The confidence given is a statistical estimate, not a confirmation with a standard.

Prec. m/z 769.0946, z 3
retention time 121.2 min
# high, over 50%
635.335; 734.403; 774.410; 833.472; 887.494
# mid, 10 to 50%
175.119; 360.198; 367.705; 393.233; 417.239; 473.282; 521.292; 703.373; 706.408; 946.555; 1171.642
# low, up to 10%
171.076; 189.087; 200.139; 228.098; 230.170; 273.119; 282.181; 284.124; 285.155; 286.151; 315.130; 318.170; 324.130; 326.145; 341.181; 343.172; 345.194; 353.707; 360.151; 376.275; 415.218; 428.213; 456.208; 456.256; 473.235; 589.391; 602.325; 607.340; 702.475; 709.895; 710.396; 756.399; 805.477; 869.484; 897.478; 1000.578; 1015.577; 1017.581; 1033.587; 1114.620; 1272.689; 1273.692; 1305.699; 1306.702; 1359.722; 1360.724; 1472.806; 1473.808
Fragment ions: y1 +R (175.119), y3 +GQ (360.198), y4 +L (473.282), y5 +E (602.325), y6 +T (703.373), y7 +A (774.410), y8 +I (887.494), y9 +I (1000.578), y10 +N (1114.620), y11 +G (1171.642), y12 +T (1272.689), y13 +S (1359.722), y14 +I (1472.806), b1 +(tmt)-Y (393.233), b2 +Q (521.292), b3 +N (635.335), b4 +V (734.403), b5 +V (833.472), b6 +I (946.555), b7 +S (1033.587), b10 +TGN (1305.699), y2-NH3 (286.151), y3-NH3 (343.172), y4-NH3 (456.256), y7-H2O (756.399), y8-H2O (869.484), b7-H2O (1015.577), a3 (607.340), a4 (706.408), a5 (805.477), int(ST-H2O) (171.076), int(ST) (189.087), int(TGN) (273.119), int(GNI) (285.155), int(STGN) (360.151), int(IATE) (415.218), int(ELGQ) (428.213), whole tag (230.170), y12 iso1 (1273.692), b10 iso1 (1306.702), y13 iso1 (1360.724), y14 iso1 (1473.808)
Peptide candidates:
* (tmt)-YQNVVISTGNIIATELGQR [very strong]
PTMs: a TMT 6/10/11-plex tag on the N-terminus
Cleavages seen: 17 of 18
Protein: GCS light chain (Gclm, Q9VCW6)
Location: 9-27
Protein's organism: Drosophila melanogaster
Precursor neutral mass: 2304.262 Da

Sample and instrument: Source species: Drosophila melanogaster. Conditions of this sample: run type: fraction series; strain: w1118; material: thorax (skeletal muscle), male; mixed conditions: age 1 week and 8 weeks; fraction: 1. The protease used was trypsin. The measurements used Orbitrap Fusion as the mass spectrometer and HCD for fragmentation.